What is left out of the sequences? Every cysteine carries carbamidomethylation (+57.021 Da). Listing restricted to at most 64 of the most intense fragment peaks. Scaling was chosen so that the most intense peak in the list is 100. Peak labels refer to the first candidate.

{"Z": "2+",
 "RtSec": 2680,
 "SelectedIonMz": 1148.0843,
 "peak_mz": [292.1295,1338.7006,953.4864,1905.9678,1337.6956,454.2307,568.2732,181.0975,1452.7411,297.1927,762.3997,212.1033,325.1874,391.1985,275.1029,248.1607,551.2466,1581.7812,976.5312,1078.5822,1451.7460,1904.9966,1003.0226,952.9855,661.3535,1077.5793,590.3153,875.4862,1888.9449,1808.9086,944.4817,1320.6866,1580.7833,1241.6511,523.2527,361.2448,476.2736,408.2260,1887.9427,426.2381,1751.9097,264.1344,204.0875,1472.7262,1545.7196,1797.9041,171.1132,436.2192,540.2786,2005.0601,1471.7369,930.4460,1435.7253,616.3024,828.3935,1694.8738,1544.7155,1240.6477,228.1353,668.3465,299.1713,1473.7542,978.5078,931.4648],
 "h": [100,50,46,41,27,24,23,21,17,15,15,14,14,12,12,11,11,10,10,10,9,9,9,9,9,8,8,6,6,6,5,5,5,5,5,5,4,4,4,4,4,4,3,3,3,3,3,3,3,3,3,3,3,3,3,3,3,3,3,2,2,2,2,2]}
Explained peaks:
* 171.1132 = GL internal
* 212.1033 = NP internal
* 228.1353 = QV internal
* 248.1607 = y2
* 264.1344 = a2
* 275.1029 = b2-NH3
* 292.1295 = b2
* 325.1874 = QVP internal
* 361.2448 = y3
* 391.1985 = b3
* 454.2307 = LENP internal
* 476.2736 = y4
* 568.2732 = PGGLEN internal
* 590.3153 = y5
* 661.3535 = y6
* 762.3997 = y7
* 875.4862 = y8
* 952.9855 = y18^2
* 976.5312 = y9
* 1077.5793 = y10
* 1078.5822 = y10 iso1
* 1240.6477 = y11
* 1337.6956 = y12
* 1451.7460 = y13
* 1580.7833 = y14
* 1887.9427 = y18-NH3
* 1888.9449 = y18-NH3 iso1
Top hit: YQVPGGLENPYTTLTANDLTK (confidence 99%)
Modifications: none
Monoisotopic mass: 2294.1430 Da
Mass error: +4.8 ppm
Matched intensity: 53%
Bonds covered: 15 of 20
Residues whose order the peaks leave open: Y1-Q2, P4-L7, T20-K21

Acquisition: Digest: trypsin. The instrument used was Q Exactive HF.